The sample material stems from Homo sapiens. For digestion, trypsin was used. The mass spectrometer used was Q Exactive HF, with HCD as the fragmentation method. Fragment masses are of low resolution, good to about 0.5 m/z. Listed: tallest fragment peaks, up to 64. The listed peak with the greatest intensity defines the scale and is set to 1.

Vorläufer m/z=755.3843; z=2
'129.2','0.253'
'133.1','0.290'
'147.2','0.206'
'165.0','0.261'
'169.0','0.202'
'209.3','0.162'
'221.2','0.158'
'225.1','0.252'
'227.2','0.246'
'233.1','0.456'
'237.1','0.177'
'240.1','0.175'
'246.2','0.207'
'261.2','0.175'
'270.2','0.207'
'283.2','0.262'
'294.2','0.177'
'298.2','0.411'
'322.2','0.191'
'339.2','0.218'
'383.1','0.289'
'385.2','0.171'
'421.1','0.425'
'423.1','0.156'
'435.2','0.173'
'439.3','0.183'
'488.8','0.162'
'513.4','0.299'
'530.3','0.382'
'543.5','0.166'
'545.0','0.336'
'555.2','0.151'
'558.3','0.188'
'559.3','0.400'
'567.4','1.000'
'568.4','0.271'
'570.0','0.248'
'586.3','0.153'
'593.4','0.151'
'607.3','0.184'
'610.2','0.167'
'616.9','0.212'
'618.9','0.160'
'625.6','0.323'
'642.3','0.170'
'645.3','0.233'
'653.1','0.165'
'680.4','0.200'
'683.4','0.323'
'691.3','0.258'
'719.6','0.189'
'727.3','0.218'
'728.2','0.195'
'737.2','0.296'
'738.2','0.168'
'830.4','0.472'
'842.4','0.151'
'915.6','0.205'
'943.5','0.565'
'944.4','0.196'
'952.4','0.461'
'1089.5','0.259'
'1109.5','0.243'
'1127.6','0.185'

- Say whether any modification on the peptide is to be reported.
  Yep: carbamidomethylation on C3.

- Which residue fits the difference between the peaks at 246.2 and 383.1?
  The separation is 136.9, consistent with histidine (H) at residue mass 137.1.

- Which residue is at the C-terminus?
  K = lysine.

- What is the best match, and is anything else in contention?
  {"FLC[+57.0215]HSNALPSHVK": "secure, 99%"}

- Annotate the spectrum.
  * 567.4 = y5
* 943.5 = b8
* 830.4 = b7
* 952.4 = y9
* 233.1 = a2
* 421.1 = b3
* 625.6 = y11^2
* 383.1 = y3
* 568.4 = y5+i
* 1089.5 = y10
* 1109.5 = b10-H2O
* 645.3 = b5
* 246.2 = y2
* 147.2 = y1
* 680.4 = y6
* 944.4 = b8+i
* 558.3 = b4
* 1127.6 = b10
* 261.2 = b2

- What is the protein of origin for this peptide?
  NEDD4-like E3 ubiquitin-protein ligase WWP2 (WWP2, O00308), residues 504 to 516.

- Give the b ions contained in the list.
  b2, b3, b4, b5, b7, b8 and b10.

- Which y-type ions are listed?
  y1, y2, y3, y5, y6, y9, y10 and y11.

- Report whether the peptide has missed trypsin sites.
  No, none.